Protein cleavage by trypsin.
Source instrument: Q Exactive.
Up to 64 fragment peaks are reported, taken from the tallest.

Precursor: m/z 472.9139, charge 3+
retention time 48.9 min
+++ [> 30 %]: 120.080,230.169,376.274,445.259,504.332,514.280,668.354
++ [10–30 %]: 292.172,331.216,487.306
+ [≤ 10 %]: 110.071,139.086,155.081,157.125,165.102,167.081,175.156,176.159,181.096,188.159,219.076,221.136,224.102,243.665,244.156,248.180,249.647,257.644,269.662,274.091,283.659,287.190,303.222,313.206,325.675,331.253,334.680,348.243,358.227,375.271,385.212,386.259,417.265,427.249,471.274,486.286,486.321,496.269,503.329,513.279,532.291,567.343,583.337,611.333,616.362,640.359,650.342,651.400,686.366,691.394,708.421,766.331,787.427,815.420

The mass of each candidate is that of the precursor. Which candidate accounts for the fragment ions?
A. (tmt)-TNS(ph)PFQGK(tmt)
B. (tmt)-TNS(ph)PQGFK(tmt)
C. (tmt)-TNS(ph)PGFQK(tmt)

C, i.e. (tmt)-TNS(ph)PGFQK(tmt). Matched b and y fragment ions: 4 for A, 4 for B and 7 for C.

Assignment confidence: confident
Identified fragments: 376.274 is y1, 504.332 is y2, 651.400 is y3, 708.421 is y4, 331.216 is b1, 445.259 is b2, 766.331 is b5, 486.321 is y2-H2O, 487.306 is y2-NH3, 244.156 is y2-NH3++, 691.394 is y4-NH3, 427.249 is b2-H2O, 514.280 is b3-H3PO4, 611.333 is b4-H3PO4, 668.354 is b5-H3PO4, 815.420 is b6-H3PO4, 303.222 is a1, 417.265 is a2, 155.081 is internal-PG, 120.080 is immonium F, 230.169 is cleaved tag